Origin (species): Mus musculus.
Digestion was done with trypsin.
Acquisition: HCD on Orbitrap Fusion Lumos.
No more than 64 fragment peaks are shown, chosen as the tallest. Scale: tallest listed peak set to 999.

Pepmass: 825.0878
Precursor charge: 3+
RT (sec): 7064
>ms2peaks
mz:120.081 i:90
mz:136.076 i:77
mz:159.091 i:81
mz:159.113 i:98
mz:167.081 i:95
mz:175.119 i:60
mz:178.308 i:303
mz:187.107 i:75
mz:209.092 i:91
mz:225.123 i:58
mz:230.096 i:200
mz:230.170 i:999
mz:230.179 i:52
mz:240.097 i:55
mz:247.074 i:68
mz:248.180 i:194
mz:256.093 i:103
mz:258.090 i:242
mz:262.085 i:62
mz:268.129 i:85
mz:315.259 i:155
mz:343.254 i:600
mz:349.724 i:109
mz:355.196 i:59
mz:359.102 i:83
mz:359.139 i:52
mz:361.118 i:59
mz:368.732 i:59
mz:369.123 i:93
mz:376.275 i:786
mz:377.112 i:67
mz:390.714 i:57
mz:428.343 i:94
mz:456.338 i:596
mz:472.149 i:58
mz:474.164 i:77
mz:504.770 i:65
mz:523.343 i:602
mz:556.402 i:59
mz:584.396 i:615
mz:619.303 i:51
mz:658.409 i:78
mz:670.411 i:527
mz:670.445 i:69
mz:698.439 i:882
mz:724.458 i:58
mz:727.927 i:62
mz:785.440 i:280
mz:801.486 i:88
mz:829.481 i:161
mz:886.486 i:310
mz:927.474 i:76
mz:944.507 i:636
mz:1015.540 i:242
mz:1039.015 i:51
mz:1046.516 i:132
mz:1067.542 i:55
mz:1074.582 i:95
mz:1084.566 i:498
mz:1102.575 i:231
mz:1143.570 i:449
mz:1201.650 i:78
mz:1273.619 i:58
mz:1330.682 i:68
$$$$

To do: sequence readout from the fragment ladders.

The precursor is at m/z 825.0878, its charge is 3+, and its neutral mass is 2472.242 Da.

The y ions, taken from the C-terminus, build up from water plus a proton (19.018):
y1 376.275: +357.257 = K(+229.16)
y2 523.343: +147.068 = F
y3 670.411: +147.068 = F
y4 785.440: +115.029 = D
y5 886.486: +101.046 = T
y6 1046.516: +160.030 = C(+57.02)
y7 1143.570: +97.054 = P
Gap from the last y ion to MH+: 1329.68 = residues left unassigned

b ladder from the N-terminus, baseline proton = 1.007:
b1 343.254: +342.247 = L/I with the terminal +229.16
b2 456.338: +113.084 = L/I
b3 584.396: +128.058 = Q
b4 698.439: +114.043 = N
b5 829.481: +131.042 = M
b6 944.507: +115.026 = D
b7 1015.540: +71.033 = A
b8 1102.575: +87.035 = S
b9 1201.650: +99.075 = V
b10 1330.682: +129.032 = E

The assignment is (+229.16)-LIQNMDASVEPC(+57.02)TDFFK(+229.16), and calculation gives its mass as 2472.243 Da. The steps do not tell L from I, so the letters chosen there are not shown by the ladders.

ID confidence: secure
Assignments:
m/z 120.081: imm F
m/z 159.113: int. SV-CO
m/z 187.107: int. SV
m/z 230.096: int. PC(+57.02)-CO
m/z 230.170: whole tag
m/z 247.074: int. MD
m/z 258.090: int. PC(+57.02)
m/z 262.085: int. C(+57.02)T
m/z 315.259: a1
m/z 343.254: b1
m/z 359.102: int. C(+57.02)TD-H2O
m/z 359.139: int. PC(+57.02)T
m/z 361.118: int. NMD
m/z 376.275: y1
m/z 377.112: int. C(+57.02)TD
m/z 428.343: a2
m/z 456.338: b2
m/z 474.164: int. PC(+57.02)TD
m/z 523.343: y2
m/z 556.402: a3
m/z 584.396: b3
m/z 670.411: y3
m/z 670.445: a4
m/z 698.439: b4
m/z 785.440: y4
m/z 801.486: a5
m/z 829.481: b5
m/z 886.486: y5
m/z 927.474: b6-NH3
m/z 944.507: b6
m/z 1015.540: b7
m/z 1046.516: y6
m/z 1074.582: a8
m/z 1084.566: b8-H2O
m/z 1102.575: b8
m/z 1143.570: y7
m/z 1201.650: b9
m/z 1330.682: b10